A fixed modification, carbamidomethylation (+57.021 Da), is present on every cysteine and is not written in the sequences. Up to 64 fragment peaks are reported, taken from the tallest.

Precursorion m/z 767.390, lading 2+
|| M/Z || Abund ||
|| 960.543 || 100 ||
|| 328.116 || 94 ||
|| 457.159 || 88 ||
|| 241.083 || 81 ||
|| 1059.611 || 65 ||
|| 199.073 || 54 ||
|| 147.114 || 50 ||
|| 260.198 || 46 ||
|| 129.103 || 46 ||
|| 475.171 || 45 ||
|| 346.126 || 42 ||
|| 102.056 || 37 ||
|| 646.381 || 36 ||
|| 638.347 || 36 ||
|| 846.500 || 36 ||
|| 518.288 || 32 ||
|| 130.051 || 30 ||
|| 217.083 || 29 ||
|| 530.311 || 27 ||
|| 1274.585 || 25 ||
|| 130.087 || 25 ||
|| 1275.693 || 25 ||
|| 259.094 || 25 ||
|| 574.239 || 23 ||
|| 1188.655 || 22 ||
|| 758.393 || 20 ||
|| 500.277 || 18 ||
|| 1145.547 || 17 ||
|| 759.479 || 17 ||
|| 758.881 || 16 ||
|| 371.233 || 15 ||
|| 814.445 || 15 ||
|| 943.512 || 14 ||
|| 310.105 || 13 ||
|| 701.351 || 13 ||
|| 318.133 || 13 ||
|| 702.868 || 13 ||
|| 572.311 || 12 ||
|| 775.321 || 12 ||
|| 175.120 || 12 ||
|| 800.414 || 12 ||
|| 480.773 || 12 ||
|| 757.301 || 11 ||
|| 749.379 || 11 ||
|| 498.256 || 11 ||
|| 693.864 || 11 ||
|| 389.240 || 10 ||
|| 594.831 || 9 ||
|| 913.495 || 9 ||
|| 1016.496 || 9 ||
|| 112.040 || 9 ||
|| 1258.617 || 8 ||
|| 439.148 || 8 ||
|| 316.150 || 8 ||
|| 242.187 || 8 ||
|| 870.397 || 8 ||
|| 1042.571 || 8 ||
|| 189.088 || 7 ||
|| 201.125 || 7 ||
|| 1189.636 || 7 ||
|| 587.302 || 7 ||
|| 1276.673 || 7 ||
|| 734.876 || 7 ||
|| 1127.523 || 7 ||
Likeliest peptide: [Acetyl]-SESEVNSLKEEIK
Posterior probability: 0.90
Elemental formula: C64H108N16O27 | Matched intensity: 88% | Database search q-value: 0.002
Peak identities: 960.543 -> y8, 328.116 -> b3-18, 457.159 -> b4-18, 241.083 -> b2-18, 1059.611 -> y9, 199.073 -> internal ES-18, 147.114 -> y1, 260.198 -> y2, 129.103 -> y1-18, 475.171 -> b4, 346.126 -> b3, 102.056 -> a1, 646.381 -> y5, 638.347 -> y11^2+, 846.500 -> y7, 518.288 -> y4, 130.051 -> b1, 217.083 -> internal ES, 530.311 -> y9^2+, 1274.585 -> b11, 130.087 -> y1-17, 1275.693 -> y11, 259.094 -> b2, 574.239 -> b5, 1188.655 -> y10, 758.393 -> prec-18^2+, 500.277 -> y4-18, 1145.547 -> b10, 758.881 -> prec-17^2+, 371.233 -> y3-18, 943.512 -> y8-17, 318.133 -> a3, 702.868 -> y12^2+, 775.321 -> b7, 480.773 -> y8^2+, 757.301 -> b7-18, 693.864 -> y12-18^2+, 389.240 -> y3, 594.831 -> y10^2+, 1016.496 -> b9, 316.150 -> internal SEV, 242.187 -> y2-18, 870.397 -> b8-18, 189.088 -> internal ES-28, 201.125 -> internal SL, 1127.523 -> b10-18

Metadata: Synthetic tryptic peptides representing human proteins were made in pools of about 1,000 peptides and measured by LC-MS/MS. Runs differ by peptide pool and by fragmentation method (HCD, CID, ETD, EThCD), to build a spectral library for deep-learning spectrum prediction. The sample: run type: standard; material: synthetic tryptic peptide pool. Which instrument and fragmentation? Orbitrap Fusion ETD and HCD. Origin: chemical peptide synthesis.